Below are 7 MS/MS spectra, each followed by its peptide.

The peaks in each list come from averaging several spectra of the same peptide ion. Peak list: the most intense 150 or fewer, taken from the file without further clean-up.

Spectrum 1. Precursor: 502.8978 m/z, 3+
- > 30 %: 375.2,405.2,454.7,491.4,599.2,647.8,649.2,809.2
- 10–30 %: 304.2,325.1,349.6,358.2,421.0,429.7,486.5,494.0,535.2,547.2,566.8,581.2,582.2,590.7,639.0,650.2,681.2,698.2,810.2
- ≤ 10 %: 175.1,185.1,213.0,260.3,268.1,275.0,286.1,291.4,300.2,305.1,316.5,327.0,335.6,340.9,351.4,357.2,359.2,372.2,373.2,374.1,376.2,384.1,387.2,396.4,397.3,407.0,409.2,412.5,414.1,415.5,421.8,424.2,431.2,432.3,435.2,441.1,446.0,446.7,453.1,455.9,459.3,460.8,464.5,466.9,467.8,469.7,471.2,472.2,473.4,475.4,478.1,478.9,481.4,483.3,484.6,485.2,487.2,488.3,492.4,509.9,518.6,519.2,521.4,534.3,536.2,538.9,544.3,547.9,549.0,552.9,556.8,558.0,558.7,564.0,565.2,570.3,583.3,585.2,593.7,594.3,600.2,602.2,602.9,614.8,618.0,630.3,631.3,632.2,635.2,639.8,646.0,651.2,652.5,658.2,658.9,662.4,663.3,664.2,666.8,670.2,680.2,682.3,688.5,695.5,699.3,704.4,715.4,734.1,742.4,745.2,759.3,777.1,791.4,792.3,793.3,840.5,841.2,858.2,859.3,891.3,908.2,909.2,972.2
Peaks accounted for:
y1 175.1
y2 304.2
y3 375.2
y4 535.2
y5 649.2
y5²⁺ 325.1
y6 809.2
y6²⁺ 405.2
y7²⁺ 454.7
y9²⁺ 547.2
y10²⁺ 590.7
y11²⁺ 647.8
b2 213.0
b4 414.1
b5 471.2
b6 599.2
b7 698.2
b7²⁺ 349.6
b8²⁺ 429.7
b9²⁺ 486.5
b10²⁺ 566.8
y3-NH3 358.2
b6-H2O 581.2
y3-NH3 iso1 359.2
y3 iso1 376.2
y4 iso1 536.2
b6 iso1 600.2
y5 iso1 650.2
b7 iso1 699.3
y6 iso1 810.2
Sequence: VINSGQVC(+57.02)NC(+57.02)AER
Confidence: 99%
Alternatives: -
Bonds covered: 11 of 12; Organism: Escherichia coli

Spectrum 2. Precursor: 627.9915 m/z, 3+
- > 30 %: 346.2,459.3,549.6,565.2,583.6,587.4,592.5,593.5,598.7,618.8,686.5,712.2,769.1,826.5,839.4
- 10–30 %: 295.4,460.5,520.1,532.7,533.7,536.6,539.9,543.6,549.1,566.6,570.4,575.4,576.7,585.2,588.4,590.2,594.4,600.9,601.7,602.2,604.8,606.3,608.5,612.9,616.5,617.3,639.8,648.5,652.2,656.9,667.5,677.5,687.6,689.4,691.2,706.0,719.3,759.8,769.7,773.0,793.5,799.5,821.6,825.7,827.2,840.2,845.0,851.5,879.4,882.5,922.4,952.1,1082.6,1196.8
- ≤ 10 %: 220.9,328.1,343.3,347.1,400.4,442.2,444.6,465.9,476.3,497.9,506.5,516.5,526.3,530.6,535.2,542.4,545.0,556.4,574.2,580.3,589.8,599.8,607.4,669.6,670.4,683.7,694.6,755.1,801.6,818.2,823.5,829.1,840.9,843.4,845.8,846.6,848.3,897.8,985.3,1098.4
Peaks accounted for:
y3 346.2
y4 459.3
y5 587.4
y6 686.5
y8²⁺ 465.9
y9²⁺ 516.5
y11²⁺ 616.5
b8 851.5
b10²⁺ 542.4
b11²⁺ 598.7
b12²⁺ 648.5
b13²⁺ 712.2
b14²⁺ 769.1
y5-NH3 570.4
y5 iso1 588.4
y6 iso1 687.6
Sequence: VDANNHTVTMLVQINGR
Confidence: 99%
Alternatives: -
Bonds covered: 8 of 16; Organism: Escherichia coli

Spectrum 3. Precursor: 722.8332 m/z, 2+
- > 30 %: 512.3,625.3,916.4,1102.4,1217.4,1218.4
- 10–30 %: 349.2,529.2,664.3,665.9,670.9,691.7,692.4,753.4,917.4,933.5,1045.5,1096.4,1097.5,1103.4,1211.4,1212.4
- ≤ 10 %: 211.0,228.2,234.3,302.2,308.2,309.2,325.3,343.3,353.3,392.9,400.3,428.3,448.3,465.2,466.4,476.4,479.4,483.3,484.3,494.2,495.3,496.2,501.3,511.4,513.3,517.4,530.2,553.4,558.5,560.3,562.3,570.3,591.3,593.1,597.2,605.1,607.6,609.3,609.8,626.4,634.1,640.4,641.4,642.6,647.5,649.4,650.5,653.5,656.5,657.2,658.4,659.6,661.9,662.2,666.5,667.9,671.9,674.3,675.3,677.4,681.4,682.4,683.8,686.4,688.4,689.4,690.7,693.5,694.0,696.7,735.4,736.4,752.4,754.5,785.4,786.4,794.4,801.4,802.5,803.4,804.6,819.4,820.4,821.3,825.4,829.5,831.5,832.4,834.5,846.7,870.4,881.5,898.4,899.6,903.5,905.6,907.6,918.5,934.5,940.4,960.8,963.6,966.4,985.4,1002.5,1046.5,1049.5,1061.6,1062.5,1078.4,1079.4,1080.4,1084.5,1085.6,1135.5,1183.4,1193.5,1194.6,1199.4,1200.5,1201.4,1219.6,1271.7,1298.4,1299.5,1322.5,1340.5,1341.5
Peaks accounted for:
y3 349.2
y4 512.3
y5 625.3
y6 753.4
y7 916.4
y8 1045.5
y9 1102.4
y10 1217.4
y11²⁺ 665.9
b2 228.2
b3 343.3
b5 529.2
b6 692.4
b7 820.4
b8 933.5
b9 1096.4
b10 1211.4
y4-H2O 494.2
y6-H2O 735.4
y7-H2O 898.4
y9-H2O 1084.5
b6-H2O 674.3
b6-NH3 675.3
b7-NH3 803.4
b9-H2O 1078.4
b9-NH3 1079.4
a5 501.3
a6 664.3
y4 iso1 513.3
b5 iso1 530.2
y5 iso1 626.4
b6 iso1 693.5
y6 iso1 754.5
b7-NH3 iso1 804.6
b7 iso1 821.3
y7-H2O iso1 899.6
y7 iso1 917.4
b8 iso1 934.5
y8 iso1 1046.5
b9-NH3 iso1 1080.4
b9 iso1 1097.5
y9 iso1 1103.4
b10 iso1 1212.4
y10 iso1 1218.4
Sequence: NLDGEYQLYDSK
Confidence: 99%
Alternatives: -
Bonds covered: 10 of 11; Organism: Escherichia coli

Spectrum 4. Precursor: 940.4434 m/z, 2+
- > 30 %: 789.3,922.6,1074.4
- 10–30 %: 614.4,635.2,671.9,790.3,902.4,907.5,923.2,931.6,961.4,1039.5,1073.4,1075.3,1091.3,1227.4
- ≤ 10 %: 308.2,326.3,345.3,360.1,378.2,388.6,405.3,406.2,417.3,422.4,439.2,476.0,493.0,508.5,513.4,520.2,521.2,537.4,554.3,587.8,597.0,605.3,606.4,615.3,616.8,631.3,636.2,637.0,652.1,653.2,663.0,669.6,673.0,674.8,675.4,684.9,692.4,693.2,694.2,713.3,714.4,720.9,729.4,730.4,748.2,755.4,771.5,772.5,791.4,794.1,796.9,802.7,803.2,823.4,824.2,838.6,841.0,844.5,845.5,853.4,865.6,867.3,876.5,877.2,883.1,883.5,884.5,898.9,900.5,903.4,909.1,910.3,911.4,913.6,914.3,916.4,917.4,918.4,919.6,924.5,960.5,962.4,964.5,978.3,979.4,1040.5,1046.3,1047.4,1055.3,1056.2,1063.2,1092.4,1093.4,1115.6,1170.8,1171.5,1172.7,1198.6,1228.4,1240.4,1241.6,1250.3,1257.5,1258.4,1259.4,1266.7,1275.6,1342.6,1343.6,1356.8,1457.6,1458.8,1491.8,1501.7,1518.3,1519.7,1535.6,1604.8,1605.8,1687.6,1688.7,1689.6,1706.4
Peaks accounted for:
y3 345.3
y5 605.3
y6 692.4
y7 789.3
y8 902.4
y9 1039.5
y11 1227.4
y11²⁺ 614.4
y12 1342.6
y12²⁺ 671.9
y13²⁺ 729.4
y14 1604.8
y15²⁺ 876.5
b8 978.3
b9 1091.3
b5-H2O 635.2
b6-NH3 693.2
b8-NH3 961.4
b9-H2O 1073.4
b9-NH3 1074.4
b11-NH3 1258.4
b15-H2O 1687.6
b15-NH3 1688.7
parent-H2O²⁺ 931.6
y5 iso1 606.4
b6-NH3 iso1 694.2
y7 iso1 790.3
y8 iso1 903.4
b8-NH3 iso1 962.4
b8 iso1 979.4
y9 iso1 1040.5
b9-NH3 iso1 1075.3
b9 iso1 1092.4
y11 iso1 1228.4
b11-NH3 iso1 1259.4
y12 iso1 1343.6
y14 iso1 1605.8
b15-NH3 iso1 1689.6
Sequence: QFFDDGMHLPSPYGIR
Confidence: 99%
Alternatives: -
Bonds covered: 11 of 15; Organism: Escherichia coli

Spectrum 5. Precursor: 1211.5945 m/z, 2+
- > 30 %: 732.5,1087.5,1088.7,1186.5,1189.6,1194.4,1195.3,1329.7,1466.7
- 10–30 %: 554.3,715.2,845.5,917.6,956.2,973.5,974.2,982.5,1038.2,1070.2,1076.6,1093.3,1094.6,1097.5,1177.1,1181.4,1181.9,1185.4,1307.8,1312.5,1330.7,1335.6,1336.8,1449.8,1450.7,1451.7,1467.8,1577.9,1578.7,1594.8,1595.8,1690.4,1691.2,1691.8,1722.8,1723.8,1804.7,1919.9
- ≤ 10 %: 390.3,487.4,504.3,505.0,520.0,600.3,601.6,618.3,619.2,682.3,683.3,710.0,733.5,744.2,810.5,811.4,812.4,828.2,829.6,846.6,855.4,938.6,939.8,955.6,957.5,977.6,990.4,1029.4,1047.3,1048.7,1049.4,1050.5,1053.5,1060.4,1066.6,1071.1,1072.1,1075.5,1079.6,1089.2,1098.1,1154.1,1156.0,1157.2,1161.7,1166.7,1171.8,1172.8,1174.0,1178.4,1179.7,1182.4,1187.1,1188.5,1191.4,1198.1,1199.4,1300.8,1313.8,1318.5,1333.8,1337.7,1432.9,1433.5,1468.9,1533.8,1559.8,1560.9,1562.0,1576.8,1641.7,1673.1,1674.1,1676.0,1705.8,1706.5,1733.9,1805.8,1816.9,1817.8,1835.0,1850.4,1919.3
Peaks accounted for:
y3 390.3
y4 504.3
y5 618.3
y6 732.5
y7 845.5
y8 973.5
y9 1087.5
y11 1329.7
y12 1466.7
y13 1594.8
y14 1722.8
y16²⁺ 982.5
b11 1335.6
b12 1449.8
b13 1577.9
y8-H2O 955.6
y13-H2O 1576.8
y14-NH3 1705.8
b5-H2O 554.3
b6-H2O 682.3
b7-H2O 810.5
b8-H2O 938.6
b9-H2O 1075.5
b9-NH3 1076.6
b10-NH3 1189.6
b13-H2O 1559.8
b13-NH3 1560.9
y5 iso1 619.2
y6 iso1 733.5
y7 iso1 846.6
y9 iso1 1088.7
y11 iso1 1330.7
b12 iso1 1450.7
y12 iso1 1467.8
b13-NH3 iso1 1562.0
y13 iso1 1595.8
y14 iso1 1723.8
Sequence: TQTQLQQQHLENQINNNSQR
Confidence: 99%
Alternatives: -
Bonds covered: 12 of 19; Organism: Escherichia coli

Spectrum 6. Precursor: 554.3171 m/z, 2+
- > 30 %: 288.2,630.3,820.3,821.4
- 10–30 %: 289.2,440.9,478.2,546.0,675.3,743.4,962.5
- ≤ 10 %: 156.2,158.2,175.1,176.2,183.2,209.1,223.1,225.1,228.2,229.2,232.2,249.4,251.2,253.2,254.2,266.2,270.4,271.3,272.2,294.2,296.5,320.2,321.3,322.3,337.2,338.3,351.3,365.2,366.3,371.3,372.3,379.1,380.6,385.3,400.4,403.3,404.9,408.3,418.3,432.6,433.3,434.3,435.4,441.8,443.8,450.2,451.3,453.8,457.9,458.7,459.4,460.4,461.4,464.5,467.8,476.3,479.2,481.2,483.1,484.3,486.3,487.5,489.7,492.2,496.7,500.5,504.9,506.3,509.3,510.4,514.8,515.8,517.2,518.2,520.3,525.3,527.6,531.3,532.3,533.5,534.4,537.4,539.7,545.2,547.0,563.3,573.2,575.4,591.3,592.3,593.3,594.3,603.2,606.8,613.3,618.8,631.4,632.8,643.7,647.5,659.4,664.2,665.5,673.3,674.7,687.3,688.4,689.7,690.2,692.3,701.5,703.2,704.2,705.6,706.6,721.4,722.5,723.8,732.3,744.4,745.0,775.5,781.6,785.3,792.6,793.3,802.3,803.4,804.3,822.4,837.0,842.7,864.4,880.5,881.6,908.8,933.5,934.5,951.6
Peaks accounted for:
y1 175.1
y2 288.2
y4 517.2
y5 630.3
y6 743.4
y7²⁺ 440.9
y8²⁺ 476.3
y9²⁺ 504.9
b4 365.2
b5 478.2
b6 591.3
b8 820.3
y8-NH3 934.5
b8-H2O 802.3
b8-NH3 803.4
a4 337.2
a5 450.2
parent-H2O²⁺ 545.2
b4 iso1 366.3
b5 iso1 479.2
y4 iso1 518.2
b6 iso1 592.3
y5 iso1 631.4
y6 iso1 744.4
b8-NH3 iso1 804.3
b8 iso1 821.4
Sequence: VGAHIINDIR
Confidence: 99%
Alternatives: -
Bonds covered: 8 of 9; Organism: Escherichia coli

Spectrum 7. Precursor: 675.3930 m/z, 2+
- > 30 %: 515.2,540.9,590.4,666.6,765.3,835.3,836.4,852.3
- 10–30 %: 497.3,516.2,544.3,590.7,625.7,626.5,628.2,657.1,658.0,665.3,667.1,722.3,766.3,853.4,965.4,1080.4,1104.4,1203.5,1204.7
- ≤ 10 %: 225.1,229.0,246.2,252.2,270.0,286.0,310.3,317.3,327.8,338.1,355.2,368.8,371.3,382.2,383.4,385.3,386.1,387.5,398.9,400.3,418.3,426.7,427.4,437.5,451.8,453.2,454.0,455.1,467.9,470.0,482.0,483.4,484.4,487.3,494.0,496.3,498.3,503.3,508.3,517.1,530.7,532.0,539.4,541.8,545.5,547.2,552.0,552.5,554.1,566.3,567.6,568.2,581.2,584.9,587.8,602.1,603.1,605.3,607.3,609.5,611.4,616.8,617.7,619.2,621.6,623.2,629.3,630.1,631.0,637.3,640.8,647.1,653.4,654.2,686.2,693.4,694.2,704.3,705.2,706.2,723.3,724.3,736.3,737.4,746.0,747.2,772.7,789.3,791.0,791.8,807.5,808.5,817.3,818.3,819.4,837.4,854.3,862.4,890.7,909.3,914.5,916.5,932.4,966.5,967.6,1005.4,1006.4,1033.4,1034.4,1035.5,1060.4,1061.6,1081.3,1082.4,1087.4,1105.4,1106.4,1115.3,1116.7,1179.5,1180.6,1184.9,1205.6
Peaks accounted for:
y5 515.2
y6 628.2
y7 765.3
y8 852.3
y9 965.4
y9²⁺ 483.4
y10 1080.4
y10²⁺ 540.9
y11 1179.5
y11²⁺ 590.4
y12²⁺ 625.7
b3 270.0
b7 722.3
b8 835.3
b9 932.4
b10 1033.4
b11 1104.4
b12 1203.5
y2-NH3 229.0
y11-H2O²⁺ 581.2
b8-H2O 817.3
parent-H2O²⁺ 666.6
y5 iso1 516.2
y6 iso1 629.3
b7 iso1 723.3
y7 iso1 766.3
b8-H2O iso1 818.3
b8 iso1 836.4
y8 iso1 853.4
y9 iso1 966.5
b10 iso1 1034.4
y10 iso1 1081.3
b11 iso1 1105.4
y11 iso1 1180.6
b12 iso1 1204.7
Sequence: VAVDLSHIPTAVK
Confidence: 99%
Alternatives: -
Bonds covered: 12 of 12; Organism: Escherichia coli

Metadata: The sample was taken from Escherichia coli. Fragmentation was carried out by CID. Fragment tolerance: 0.5 m/z.